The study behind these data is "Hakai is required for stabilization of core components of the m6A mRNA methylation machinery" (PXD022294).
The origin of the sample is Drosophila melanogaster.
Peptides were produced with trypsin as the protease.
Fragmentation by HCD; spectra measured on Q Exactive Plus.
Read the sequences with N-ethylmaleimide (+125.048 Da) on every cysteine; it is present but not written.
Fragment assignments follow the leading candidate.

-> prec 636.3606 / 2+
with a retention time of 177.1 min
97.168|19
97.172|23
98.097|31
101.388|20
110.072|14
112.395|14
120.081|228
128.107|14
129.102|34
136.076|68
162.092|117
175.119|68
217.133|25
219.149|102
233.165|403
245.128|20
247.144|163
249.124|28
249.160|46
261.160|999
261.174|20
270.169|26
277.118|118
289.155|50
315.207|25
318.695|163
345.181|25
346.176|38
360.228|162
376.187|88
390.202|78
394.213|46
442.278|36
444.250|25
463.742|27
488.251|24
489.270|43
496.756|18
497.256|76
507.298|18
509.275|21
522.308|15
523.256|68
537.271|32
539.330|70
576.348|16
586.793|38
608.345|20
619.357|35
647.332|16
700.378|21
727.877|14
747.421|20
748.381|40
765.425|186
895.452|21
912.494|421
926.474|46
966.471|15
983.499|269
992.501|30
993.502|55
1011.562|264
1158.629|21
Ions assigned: y1 at 175.119; y4 at 442.278; y5 at 539.330; y5^2+ at 270.169; y6^2+ at 318.695; y7 at 765.425; y8 at 912.494; y9 at 1011.562; y10 at 1158.629; b2 at 261.160; b3 at 360.228; b4 at 507.298; y5-NH3 at 522.308; y6-NH3 at 619.357; y7-H2O at 747.421; a2 at 233.165; internal FV-CO at 219.149; internal FV at 247.144; internal FE-CO at 249.124; internal FE at 277.118; internal VFE at 376.187; internal FVF at 394.213; internal FVFE at 523.256; Imm-F at 120.081
Leading candidate: IFVFEPPPGIR, secure
Modified residues: none
Elemental formula: C63H94N14O14
Calculated mass: 1270.7074 Da
Error: -0.6 ppm
Explained intensity: 71%
Cleavages seen: 8 of 10
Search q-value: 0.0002
Source protein: Dynein heavy chain, cytoplasmic (Dhc64C, P37276)
Protein's organism: Drosophila melanogaster
Stretches of unproven order: P8-I10